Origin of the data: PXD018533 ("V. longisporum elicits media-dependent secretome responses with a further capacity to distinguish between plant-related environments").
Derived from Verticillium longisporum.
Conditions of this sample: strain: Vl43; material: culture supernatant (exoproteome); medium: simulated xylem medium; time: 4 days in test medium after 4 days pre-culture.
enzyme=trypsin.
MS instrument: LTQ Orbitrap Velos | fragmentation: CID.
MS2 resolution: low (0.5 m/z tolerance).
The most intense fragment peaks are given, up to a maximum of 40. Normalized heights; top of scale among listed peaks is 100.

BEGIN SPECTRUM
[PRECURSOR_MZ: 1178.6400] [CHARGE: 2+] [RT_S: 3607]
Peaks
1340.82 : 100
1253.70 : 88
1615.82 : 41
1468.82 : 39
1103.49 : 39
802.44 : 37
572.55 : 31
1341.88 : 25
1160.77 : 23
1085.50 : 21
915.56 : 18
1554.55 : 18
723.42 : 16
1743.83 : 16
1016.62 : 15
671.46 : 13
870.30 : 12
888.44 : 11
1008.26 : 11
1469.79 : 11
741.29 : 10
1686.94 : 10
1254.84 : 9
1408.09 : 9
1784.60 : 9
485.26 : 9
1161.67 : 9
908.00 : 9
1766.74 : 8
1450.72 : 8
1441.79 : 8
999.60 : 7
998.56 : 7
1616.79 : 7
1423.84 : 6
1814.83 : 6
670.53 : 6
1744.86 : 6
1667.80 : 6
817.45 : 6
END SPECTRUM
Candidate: EVLLSAGAFQSPQLLMVSGVGPR
Estimated probability: 50%
Close rivals: EVILSAGAFQSPQLLMVSGVGPR 50%
Measured neutral mass: 2355.265 Da
Annotation (first sequence): y5 (485.26); y6 (572.55); b7 (670.53); y7 (671.46); b8-H2O (723.42); b8 (741.29); y8 (802.44); b9-H2O (870.30); b9 (888.44); y18 2+ (908.00); y9 (915.56); b10-H2O (998.56); b10-NH3 (999.60); y20 2+ (1008.26); b10 (1016.62); b11-H2O (1085.50); b11 (1103.49); y12 (1253.70); y12 iso1 (1254.84); y13 (1340.82); y13 iso1 (1341.88); b14-H2O (1423.84); b14 (1441.79); y14-H2O (1450.72); y14 (1468.82); y14 iso1 (1469.79); y15 (1615.82); y15 iso1 (1616.79); b16-H2O (1667.80); y16 (1686.94); y17 (1743.83); y17 iso1 (1744.86); y18 (1814.83)